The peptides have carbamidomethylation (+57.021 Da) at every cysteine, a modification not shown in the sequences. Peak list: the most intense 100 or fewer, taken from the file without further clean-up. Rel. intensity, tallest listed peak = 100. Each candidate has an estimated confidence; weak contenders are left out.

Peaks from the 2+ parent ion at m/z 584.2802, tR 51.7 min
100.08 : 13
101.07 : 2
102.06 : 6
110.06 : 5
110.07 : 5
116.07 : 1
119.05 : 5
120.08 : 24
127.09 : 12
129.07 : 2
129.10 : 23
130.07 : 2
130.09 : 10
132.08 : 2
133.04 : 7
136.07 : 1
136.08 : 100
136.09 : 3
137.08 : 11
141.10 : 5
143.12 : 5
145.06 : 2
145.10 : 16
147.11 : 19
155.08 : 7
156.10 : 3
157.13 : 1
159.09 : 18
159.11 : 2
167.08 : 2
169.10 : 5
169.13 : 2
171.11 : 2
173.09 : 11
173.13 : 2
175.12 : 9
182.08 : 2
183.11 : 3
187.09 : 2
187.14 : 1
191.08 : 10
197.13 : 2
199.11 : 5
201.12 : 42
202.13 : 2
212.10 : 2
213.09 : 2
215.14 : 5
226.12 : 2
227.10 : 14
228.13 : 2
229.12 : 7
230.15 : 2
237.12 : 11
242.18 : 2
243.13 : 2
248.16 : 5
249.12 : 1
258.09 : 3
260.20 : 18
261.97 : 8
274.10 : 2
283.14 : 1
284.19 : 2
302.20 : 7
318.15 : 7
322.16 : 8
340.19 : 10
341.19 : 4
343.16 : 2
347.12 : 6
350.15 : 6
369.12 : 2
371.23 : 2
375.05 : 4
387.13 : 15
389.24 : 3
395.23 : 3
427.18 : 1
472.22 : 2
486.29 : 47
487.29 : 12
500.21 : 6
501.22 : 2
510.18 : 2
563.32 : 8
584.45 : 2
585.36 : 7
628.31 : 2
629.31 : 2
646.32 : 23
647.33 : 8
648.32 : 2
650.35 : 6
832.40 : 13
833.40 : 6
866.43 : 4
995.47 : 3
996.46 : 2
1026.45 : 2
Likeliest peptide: ATYWCPELK
Probability correct: 0.99
Modifications: only the fixed ones
Molecular formula: C54H78N12O15S
Monoisotopic mass: 1166.5430 Da
Share of listed intensity explained: 62%
Bond coverage: 7 of 8
Neutral mass: 1166.546 Da
Fragment matches: imm E at 102.06, y1-H2O at 129.10, y1-NH3 at 130.09, imm C(cam) at 133.04, imm Y at 136.08, imm Y M+1 at 137.08, a2 at 145.10, y1 at 147.11, b2-H2O at 155.08, imm W at 159.09, b2 at 173.09, internal PE-CO at 199.11, internal EL-CO at 215.14, internal PE at 227.10, y2-H2O at 242.18, internal EL at 243.13, internal CP at 258.09, y2 at 260.20, b3-H2O at 318.15, internal YW-CO at 322.16, internal PEL at 340.19, internal PEL M+1 at 341.19, internal WC at 347.12, internal YW at 350.15, internal CPE-H2O at 369.12, y3-H2O at 371.23, internal CPE at 387.13, y3 at 389.24, y4 at 486.29, y4 M+1 at 487.29, internal CPEL at 500.21, internal CPEL M+1 at 501.22, internal YWC at 510.18, y5-H2O at 628.31, y5 at 646.32, y5 M+1 at 647.33, y6 at 832.40, y6 M+1 at 833.40, y7 at 995.47

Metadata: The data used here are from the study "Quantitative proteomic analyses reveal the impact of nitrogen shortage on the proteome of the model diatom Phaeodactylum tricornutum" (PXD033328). The sample was taken from Phaeodactylum tricornutum. Experimental condition: strain: Pt1 CCMP2561; material: cells; time: 7 days. Cleaved with trypsin. Acquired on Q Exactive HF with HCD.